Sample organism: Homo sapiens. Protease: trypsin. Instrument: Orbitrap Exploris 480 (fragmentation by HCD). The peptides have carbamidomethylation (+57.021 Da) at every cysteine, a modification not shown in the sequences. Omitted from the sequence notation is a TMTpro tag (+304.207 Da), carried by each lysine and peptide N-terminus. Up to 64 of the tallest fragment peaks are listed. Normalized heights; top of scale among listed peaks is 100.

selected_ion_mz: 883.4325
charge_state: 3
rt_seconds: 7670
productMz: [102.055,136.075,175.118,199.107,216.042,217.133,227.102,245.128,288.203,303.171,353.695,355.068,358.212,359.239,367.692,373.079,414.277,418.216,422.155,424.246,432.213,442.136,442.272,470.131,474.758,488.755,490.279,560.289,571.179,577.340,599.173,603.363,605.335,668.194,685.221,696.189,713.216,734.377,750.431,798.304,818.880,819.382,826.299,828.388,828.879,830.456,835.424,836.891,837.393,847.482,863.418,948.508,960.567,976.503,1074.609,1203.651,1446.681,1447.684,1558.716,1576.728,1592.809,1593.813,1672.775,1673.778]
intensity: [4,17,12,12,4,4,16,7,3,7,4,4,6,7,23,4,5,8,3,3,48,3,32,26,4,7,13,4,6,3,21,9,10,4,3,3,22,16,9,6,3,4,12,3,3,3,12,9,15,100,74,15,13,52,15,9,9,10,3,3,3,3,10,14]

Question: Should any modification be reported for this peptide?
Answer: Yes. On the peptide: phosphorylation on Y8.

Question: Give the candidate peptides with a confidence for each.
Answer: HYEEIPEY(+79.97)ENLPFIMAIR
P(correct): 99%

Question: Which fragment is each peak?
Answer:
* 102.055 = imm. E
* 136.075 = imm. Y
* 175.118 = y1
* 199.107 = PE-CO internal
* 216.042 = imm. Y(ph)
* 217.133 = PF-CO internal
* 227.102 = PE internal
* 245.128 = PF internal
* 288.203 = y2
* 303.171 = b2++
* 355.068 = EY(+79.97)-H2O internal
* 358.212 = LPF internal
* 359.239 = y3
* 367.692 = b3++
* 373.079 = EY(+79.97) internal
* 414.277 = a1
* 422.155 = YEE internal
* 424.246 = y7++
* 432.213 = b4++
* 442.272 = b1
* 470.131 = PEY(+79.97) internal
* 488.755 = b5++
* 490.279 = y4
* 560.289 = PFIMA internal
* 577.340 = a2
* 599.173 = PEY(+79.97)E internal
* 603.363 = y5
* 605.335 = b2
* 713.216 = PEY(+79.97)EN internal
* 734.377 = b3
* 750.431 = y6
* 826.299 = PEY(+79.97)ENL internal
* 830.456 = y7-NH3
* 835.424 = a4
* 836.891 = y13++
* 837.393 = y13++ 13C
* 847.482 = y7
* 863.418 = b4
* 948.508 = a5
* 960.567 = y8
* 976.503 = b5
* 1074.609 = y9
* 1203.651 = y10
* 1446.681 = y11
* 1447.684 = y11 13C
* 1672.775 = y13
* 1673.778 = y13 13C

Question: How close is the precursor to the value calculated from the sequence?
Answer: The calculated value is m/z 883.4312, and the resulting error is +1.5 ppm.

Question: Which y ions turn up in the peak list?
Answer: y1, y2, y3, y4, y5, y6, y7, y8, y9, y10, y11 and y13.